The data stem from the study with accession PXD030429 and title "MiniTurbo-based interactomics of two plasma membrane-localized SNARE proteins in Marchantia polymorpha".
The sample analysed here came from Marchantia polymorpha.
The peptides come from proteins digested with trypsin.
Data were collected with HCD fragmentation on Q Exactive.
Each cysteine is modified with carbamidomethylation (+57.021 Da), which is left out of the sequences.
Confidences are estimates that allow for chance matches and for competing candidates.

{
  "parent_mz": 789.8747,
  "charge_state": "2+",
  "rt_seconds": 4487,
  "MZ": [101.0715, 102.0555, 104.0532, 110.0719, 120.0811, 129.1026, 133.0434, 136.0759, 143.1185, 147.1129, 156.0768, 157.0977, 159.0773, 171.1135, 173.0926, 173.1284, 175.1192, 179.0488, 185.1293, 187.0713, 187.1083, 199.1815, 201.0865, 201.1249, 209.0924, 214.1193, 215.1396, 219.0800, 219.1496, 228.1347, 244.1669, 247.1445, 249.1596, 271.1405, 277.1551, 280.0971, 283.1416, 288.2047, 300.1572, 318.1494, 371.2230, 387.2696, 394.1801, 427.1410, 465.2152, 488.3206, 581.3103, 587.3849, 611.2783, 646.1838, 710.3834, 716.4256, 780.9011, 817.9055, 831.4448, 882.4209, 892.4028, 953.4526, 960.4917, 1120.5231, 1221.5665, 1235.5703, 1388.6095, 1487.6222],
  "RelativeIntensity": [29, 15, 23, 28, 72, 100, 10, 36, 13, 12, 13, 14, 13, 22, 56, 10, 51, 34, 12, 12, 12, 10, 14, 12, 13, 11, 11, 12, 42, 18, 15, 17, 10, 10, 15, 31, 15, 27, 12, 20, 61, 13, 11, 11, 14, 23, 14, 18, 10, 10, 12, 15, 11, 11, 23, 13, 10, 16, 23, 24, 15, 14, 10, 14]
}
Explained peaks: y1 +R (175.1192); y2 +L (288.2047); y3 +V (387.2696); y4 +T (488.3206); y5 +V (587.3849); y6 +E (716.4256); y7 +D (831.4448); y8 +E (960.4917); y9 +C (1120.5231); y10 +T (1221.5665); b1 +(+43.01)-I (157.0977); b2 +G (214.1193); b3 +G (271.1405); a1 (129.1026); E immonium (102.0555); C(cam) immonium (133.0434)
Peptide call: (+43.01)-IGGSTCEDEVTVLR
Probability correct: 85%
Close rivals: n/a
Precursor error: -0.4 ppm
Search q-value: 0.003
Precursor neutral mass: 1577.735 Da
Order not shown by the fragments: none